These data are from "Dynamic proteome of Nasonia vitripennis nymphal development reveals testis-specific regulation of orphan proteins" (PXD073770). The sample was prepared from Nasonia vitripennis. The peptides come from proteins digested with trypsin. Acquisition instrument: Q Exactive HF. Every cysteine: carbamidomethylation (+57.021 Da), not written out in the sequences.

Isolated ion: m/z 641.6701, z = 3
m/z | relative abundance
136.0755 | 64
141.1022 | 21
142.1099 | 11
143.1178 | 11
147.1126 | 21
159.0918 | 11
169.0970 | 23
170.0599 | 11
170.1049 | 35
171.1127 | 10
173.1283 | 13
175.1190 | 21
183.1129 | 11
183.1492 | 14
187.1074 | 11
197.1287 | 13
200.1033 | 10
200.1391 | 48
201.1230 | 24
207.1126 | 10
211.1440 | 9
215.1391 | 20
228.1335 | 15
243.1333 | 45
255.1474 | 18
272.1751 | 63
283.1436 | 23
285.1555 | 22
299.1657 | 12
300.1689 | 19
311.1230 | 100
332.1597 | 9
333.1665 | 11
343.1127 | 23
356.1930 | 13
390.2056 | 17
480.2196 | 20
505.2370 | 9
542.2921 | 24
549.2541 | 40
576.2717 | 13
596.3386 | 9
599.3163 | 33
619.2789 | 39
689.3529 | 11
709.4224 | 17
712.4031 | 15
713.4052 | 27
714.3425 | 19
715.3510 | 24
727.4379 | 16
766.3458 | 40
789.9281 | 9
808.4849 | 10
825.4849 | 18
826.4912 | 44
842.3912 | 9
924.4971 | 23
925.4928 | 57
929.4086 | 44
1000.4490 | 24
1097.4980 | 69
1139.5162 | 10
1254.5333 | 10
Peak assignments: 136.08 = Y immonium; 175.12 = y1; 211.14 = b2-NH3; 332.16 = int(PAY); 390.21 = y3; 505.24 = y4; 549.25 = y9^2+; 619.28 = y5; 709.42 = b7-H2O; 727.44 = b7; 766.35 = y6; 808.48 = b8-H2O; 929.41 = y7; 1000.45 = y8; 1097.50 = y9
Candidate: VKDAVITVPAYFNDSQR (99%)
Molecular formula: C86H135N23O27
Mass error: -0.7 ppm
Share of listed intensity explained: 29%
Cleavages seen: 9 of 16
Protein match: Heat shock protein 70 (A0A7M7G5G2)
Protein positions: 156-172
Taxon: Nasonia vitripennis
Order not shown by the fragments: V1-T7, S15-Q16